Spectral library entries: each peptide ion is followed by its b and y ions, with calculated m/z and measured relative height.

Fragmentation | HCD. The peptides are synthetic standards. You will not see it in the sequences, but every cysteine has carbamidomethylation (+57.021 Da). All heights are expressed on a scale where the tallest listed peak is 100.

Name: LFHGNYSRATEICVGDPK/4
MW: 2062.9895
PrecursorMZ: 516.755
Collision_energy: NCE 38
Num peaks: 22
147.113 15 y1
244.166 100 y2
258.145 2 y5(2+)
261.160 2 b2
359.193 1 y3
398.219 14 b3
416.214 11 y4
455.240 3 b4
488.243 2 b8(2+)
515.282 16 y5
523.762 2 b9(2+)
569.275 1 b15(3+)
569.283 1 b5
574.286 6 b10(2+)
638.807 23 b11(2+)
675.313 7 y6
695.349 2 b12(2+)
732.346 3 b6
853.409 1 b15(2+)
975.480 1 b8
1147.564 1 b10
1276.607 4 b11

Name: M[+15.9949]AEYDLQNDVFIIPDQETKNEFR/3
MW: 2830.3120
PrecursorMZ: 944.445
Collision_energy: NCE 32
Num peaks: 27
175.119 3 y1
219.080 37 b2
226.119 4 y3(2+)
322.187 11 y2
348.122 33 b3
511.186 3 b4
526.262 4 y8(2+)
565.273 6 y4
583.775 2 y9(2+)
626.213 7 b5
632.302 40 y10(2+)
688.844 12 y11(2+)
739.297 4 b6
794.416 9 y6
818.920 4 y13(2+)
867.355 4 b7
923.458 5 y7
1051.517 13 y8
1096.425 7 b9
1166.544 5 y9
1195.494 6 b10
1242.606 3 y20(2+)
1263.596 100 y10
1307.127 3 y21(2+)
1376.680 27 y11
1489.765 7 y12
1636.833 9 y13

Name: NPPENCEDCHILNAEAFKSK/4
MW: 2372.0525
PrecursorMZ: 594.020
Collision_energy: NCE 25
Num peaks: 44
147.113 1 y1
212.103 13 b2
234.145 2 y2
255.158 1 y4(2+)
290.676 5 y5(2+)
309.156 1 b3
355.198 2 y6(2+)
362.240 2 y3
390.716 2 y7(2+)
419.903 1 y11(3+)
438.198 1 b4
447.738 1 y8(2+)
473.247 5 y12(3+)
504.280 2 y9(2+)
509.308 7 y4
511.589 1 y13(3+)
552.241 1 b5
554.603 1 y14(3+)
560.822 2 y10(2+)
580.345 17 y5
607.947 2 y15(3+)
627.219 1 b10(2+)
629.351 2 y11(2+)
645.961 5 y16(3+)
683.761 2 b11(2+)
688.975 4 y17(3+)
709.366 6 y12(2+)
709.388 6 y6
721.326 100 y18(3+)
740.303 5 b12(2+)
753.677 6 y19(3+)
766.880 4 y13(2+)
780.425 2 y7
797.325 6 b13(2+)
831.401 2 y14(2+)
832.843 6 b14(2+)
894.468 2 y8
897.365 2 b15(2+)
911.417 1 y15(2+)
932.883 1 b16(2+)
956.341 1 b8
968.438 3 y16(2+)
1007.552 3 y9
1032.959 1 y17(2+)

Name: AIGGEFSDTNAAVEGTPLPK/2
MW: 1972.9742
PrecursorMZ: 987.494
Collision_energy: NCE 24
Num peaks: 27
147.113 20 y1
185.128 18 b2
244.166 100 y2
428.214 20 b5
454.302 86 y4
555.350 19 y5
575.282 34 b6
612.372 52 y6
662.314 10 b7
741.414 71 y7
777.341 34 b8
840.483 36 y8
878.389 15 b9
895.434 55 y18(2+)
911.520 48 y9
982.557 29 y10
992.432 16 b10
1063.469 24 b11
1096.600 31 y11
1134.506 11 b12
1197.647 36 y12
1233.575 30 b13
1312.674 37 y13
1399.706 82 y14
1520.686 24 b16
1546.775 64 y15
1789.860 13 y18

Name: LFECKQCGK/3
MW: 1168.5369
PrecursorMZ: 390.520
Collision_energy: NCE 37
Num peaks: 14
147.113 31 y1
204.134 51 y2
261.160 6 b2
310.663 6 y5(2+)
364.165 100 y3
390.202 1 b3
390.678 25 y6(2+)
455.199 3 y7(2+)
492.223 39 y4
528.734 2 y8(2+)
550.233 1 b4
620.318 39 y5
780.349 30 y6
909.392 9 y7

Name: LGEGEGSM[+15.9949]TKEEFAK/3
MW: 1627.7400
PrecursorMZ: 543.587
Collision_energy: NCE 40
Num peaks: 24
147.113 100 y1
171.113 79 b2
183.113 2 y3(2+)
218.150 81 y2
300.155 6 b3
357.177 1 b4
365.218 49 y3
376.203 2 y6(2+)
426.727 7 y7(2+)
494.261 34 y4
500.244 12 y8(2+)
543.760 13 y9(2+)
572.271 32 y10(2+)
623.304 46 y5
636.792 5 y11(2+)
665.303 21 y12(2+)
729.824 2 y13(2+)
751.398 36 y6
758.335 8 y14(2+)
852.446 44 y7
999.482 8 y8
1086.514 5 y9
1143.535 14 y10
1329.599 2 y12